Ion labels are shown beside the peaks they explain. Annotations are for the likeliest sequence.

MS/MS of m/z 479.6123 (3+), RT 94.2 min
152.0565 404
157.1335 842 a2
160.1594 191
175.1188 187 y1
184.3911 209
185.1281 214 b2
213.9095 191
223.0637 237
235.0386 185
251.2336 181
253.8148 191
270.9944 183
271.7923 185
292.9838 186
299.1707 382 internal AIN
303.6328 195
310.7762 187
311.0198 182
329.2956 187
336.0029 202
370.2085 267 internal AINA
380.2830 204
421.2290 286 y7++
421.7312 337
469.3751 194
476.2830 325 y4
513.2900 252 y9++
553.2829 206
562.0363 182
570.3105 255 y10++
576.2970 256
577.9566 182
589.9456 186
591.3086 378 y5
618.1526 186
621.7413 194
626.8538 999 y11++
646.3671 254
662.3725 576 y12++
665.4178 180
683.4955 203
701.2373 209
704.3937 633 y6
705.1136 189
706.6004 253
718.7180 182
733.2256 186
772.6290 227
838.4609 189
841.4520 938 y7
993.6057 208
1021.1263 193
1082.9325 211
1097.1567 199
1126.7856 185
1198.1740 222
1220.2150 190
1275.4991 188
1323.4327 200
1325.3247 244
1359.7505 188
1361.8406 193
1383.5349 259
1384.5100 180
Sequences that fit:
* LAINAIHLDLTSR - 99%
Mods: none | Calculated monoisotopic mass: 1435.8147 Da | Precursor error: +0.2 ppm | Intensity explained: 39% | Cleavages seen: 9 of 12 | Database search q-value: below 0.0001 | Source protein: Clathrin adaptor alpha/beta/gamma-adaptin appendage Ig-like subdomain domain-containing protein (CHLRE_12g488850v5, A0A2K3D282) | Taxon: Chlamydomonas reinhardtii | Observed mass: 1435.815 Da | Stretches of unproven order: A5-I6, L10-S12

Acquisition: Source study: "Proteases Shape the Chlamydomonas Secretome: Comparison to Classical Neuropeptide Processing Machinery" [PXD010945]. The sample originates from Chlamydomonas reinhardtii. Recorded for this sample: material: soluble secretome of mating gametes; extract: SDS-PAGE gel slice, tryptic digest. The protein sample was treated with trypsin for digestion. Acquisition was done on Orbitrap Fusion.